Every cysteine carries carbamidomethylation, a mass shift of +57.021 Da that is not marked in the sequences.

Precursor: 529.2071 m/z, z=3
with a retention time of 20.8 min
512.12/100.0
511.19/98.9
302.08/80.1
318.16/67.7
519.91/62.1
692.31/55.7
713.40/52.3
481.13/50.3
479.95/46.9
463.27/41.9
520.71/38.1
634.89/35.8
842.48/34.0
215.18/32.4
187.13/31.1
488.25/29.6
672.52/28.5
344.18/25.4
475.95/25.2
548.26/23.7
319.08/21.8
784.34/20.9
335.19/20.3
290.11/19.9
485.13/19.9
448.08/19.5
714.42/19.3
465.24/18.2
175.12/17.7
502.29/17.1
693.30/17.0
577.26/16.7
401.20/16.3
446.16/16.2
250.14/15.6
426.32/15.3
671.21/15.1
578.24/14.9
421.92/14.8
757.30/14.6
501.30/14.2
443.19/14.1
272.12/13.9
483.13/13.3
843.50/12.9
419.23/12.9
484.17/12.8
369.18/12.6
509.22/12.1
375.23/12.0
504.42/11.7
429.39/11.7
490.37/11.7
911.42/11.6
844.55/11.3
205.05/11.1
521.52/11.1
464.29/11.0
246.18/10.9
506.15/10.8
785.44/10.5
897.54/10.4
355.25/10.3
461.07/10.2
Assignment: DSDTCVSESNDNSR
Confidence in the match: fairly high
Modified residues: only the fixed ones | Molecular formula: C57H92N20O31S | Mass error: +2.3 ppm | Intensity explained: 17% | Bond coverage: 6 of 13 | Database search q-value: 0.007 | Protein match: Zinc finger protein 292 (ZNF292, O60281) | Position in protein: 2450-2463 | Neutral mass: 1584.599 Da
Fragment annotation:
mz,ion
175.12,y1 +R
692.31,y6
504.42,y9²⁺ +VSE
634.89,y11²⁺ +TC
318.16,b3 +DSD
419.23,b4 +T
548.26,b10²⁺
401.20,b4-H2O
290.11,a3 or b5²⁺
693.30,y6 isotope

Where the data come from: The sample was obtained from Homo sapiens. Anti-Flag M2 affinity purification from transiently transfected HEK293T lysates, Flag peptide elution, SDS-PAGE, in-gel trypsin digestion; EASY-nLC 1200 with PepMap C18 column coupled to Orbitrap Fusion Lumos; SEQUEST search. Recorded for this sample: strain: HEK293T; material: cells; extract: anti-Flag affinity purification eluate, in-gel tryptic digest. Protease for the digest: trypsin. For these measurements the instrument was Orbitrap Fusion Lumos and fragmentation was done by CID. Fragment m/z values are accurate only to about 0.5.